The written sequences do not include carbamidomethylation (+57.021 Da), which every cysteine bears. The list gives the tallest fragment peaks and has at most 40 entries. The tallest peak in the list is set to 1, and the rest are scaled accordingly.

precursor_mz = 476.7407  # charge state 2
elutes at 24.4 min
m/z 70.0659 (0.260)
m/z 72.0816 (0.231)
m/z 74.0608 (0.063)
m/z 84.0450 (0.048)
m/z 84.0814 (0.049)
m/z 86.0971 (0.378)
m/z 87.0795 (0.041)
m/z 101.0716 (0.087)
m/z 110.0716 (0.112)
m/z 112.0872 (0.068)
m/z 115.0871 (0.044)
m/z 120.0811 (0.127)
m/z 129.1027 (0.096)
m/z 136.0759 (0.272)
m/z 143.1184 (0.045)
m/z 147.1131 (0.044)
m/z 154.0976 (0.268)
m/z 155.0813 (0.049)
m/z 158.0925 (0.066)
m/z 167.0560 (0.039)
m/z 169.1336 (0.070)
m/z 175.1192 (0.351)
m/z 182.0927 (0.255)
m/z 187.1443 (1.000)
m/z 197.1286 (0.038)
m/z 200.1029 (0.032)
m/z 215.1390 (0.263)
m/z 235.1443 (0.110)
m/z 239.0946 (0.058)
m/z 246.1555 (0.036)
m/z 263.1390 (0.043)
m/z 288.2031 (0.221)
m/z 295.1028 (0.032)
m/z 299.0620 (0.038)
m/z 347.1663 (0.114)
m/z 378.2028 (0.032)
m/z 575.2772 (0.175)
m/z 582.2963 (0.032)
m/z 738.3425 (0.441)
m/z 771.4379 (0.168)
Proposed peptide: TLYVEGDR
How sure: 0.98
Calculated monoisotopic mass: 951.4662 Da; Precursor mass error: +0.7 ppm; Explained intensity: 63%; Backbone bonds with an ion: 4 of 7; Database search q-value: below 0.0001; Protein: Aldo/keto oxidoreductase, NAD(P)-dependent, related to aryl-alcohol dehydrogenases (FRAAL3972, Q0RIQ3)
Assigned peaks:
m/z 70.0659 (0.260) = ?
m/z 72.0816 (0.231) = Imm-V
m/z 74.0608 (0.063) = a1
m/z 84.0450 (0.048) = Imm-E-H2O
m/z 84.0814 (0.049) = ?
m/z 86.0971 (0.378) = Imm-L/I
m/z 87.0795 (0.041) = ?
m/z 101.0716 (0.087) = ?
m/z 110.0716 (0.112) = ?
m/z 112.0872 (0.068) = Imm-R-NH3
m/z 115.0871 (0.044) = ?
m/z 120.0811 (0.127) = ?
m/z 129.1027 (0.096) = ?
m/z 136.0759 (0.272) = Imm-Y
m/z 143.1184 (0.045) = ?
m/z 147.1131 (0.044) = ?
m/z 154.0976 (0.268) = ?
m/z 155.0813 (0.049) = ?
m/z 158.0925 (0.066) = y1-NH3
m/z 167.0560 (0.039) = ?
m/z 169.1336 (0.070) = ?
m/z 175.1192 (0.351) = y1
m/z 182.0927 (0.255) = ?
m/z 187.1443 (1.000) = a2
m/z 197.1286 (0.038) = b2-H2O
m/z 200.1029 (0.032) = ?
m/z 215.1390 (0.263) = b2
m/z 235.1443 (0.110) = int YV-CO
m/z 239.0946 (0.058) = ?
m/z 246.1555 (0.036) = ?
m/z 263.1390 (0.043) = int YV
m/z 288.2031 (0.221) = ?
m/z 295.1028 (0.032) = ?
m/z 299.0620 (0.038) = ?
m/z 347.1663 (0.114) = y3
m/z 378.2028 (0.032) = b3
m/z 575.2772 (0.175) = y5
m/z 582.2963 (0.032) = ?
m/z 738.3425 (0.441) = y6
m/z 771.4379 (0.168) = ?

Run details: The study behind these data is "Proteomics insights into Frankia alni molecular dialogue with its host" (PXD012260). Species sampled: Frankia alni ACN14a. Recorded for this sample: strain: ACN14a. The protease here was trypsin. The spectra were recorded on Q Exactive.